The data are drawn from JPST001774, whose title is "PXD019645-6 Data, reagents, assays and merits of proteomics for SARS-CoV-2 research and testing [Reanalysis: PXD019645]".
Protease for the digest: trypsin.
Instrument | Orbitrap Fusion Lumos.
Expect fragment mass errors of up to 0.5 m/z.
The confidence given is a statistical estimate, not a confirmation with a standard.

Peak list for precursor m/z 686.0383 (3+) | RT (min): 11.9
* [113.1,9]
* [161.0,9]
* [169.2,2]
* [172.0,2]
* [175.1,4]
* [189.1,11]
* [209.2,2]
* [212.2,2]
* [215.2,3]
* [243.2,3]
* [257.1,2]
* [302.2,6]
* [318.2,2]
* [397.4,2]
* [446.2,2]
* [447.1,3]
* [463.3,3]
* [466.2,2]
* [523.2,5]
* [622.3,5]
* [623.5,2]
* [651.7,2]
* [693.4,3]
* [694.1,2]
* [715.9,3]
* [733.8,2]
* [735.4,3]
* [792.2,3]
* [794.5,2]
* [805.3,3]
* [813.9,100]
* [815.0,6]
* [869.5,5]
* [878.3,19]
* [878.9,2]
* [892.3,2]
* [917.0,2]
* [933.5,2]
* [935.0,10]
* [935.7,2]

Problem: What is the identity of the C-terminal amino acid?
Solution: Arginine, symbol R.

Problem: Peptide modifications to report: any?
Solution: No modifications to list.

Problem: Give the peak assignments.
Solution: 161.0 is a2; 175.1 is y1; 189.1 is b2; 302.2 is b3; 466.2 is y4; 523.2 is y5; 622.3 is y6; 623.5 is y6 13C; 735.4 is y7; 813.9 is y15^2; 878.3 is y16^2; 933.5 is y9; 935.0 is y17^2

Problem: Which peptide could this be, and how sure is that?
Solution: GMLEPVQRPDVVLVGAGYR
P(correct): 0.99